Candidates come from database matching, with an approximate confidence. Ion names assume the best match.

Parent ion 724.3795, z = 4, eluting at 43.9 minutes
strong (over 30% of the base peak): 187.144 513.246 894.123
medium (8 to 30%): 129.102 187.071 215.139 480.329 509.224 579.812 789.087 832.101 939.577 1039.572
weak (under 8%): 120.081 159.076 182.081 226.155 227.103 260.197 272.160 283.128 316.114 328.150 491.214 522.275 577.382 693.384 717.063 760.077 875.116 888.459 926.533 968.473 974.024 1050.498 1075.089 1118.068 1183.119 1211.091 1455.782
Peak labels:
260.197 → y2
1455.782 → y12
1039.572 → y18(2+)
693.384 → y18(3+)
1075.089 → y19(2+)
717.063 → y19(3+)
760.077 → y20(3+)
1183.119 → y21(2+)
789.087 → y21(3+)
832.101 → y22(3+)
875.116 → y23(3+)
894.123 → y24(3+)
215.139 → b2
272.160 → b3
187.144 → a2
159.076 → GE-28 internal
187.071 → GE internal
316.114 → GEE internal
Peptide matches:
1) TLGEESEAPGQRALPSEELNRQLEKL (90%)
Mods: none | Monoisotopic mass: 2893.4781 Da | Bond coverage: 9 of 25 | From protein: Eukaryotic translation initiation factor 4 gamma 1 (EIF4G1, Q04637) | Location: 1425-1450 | Organism: Homo sapiens | Observed mass: 2893.489 Da

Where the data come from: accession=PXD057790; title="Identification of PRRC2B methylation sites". Sample origin: Homo sapiens. Sample details: strain: HEK 293T; extract: chymotrypsin digest. Enzyme: chymotrypsin. MS2 spectra: HCD, acquired on Q Exactive.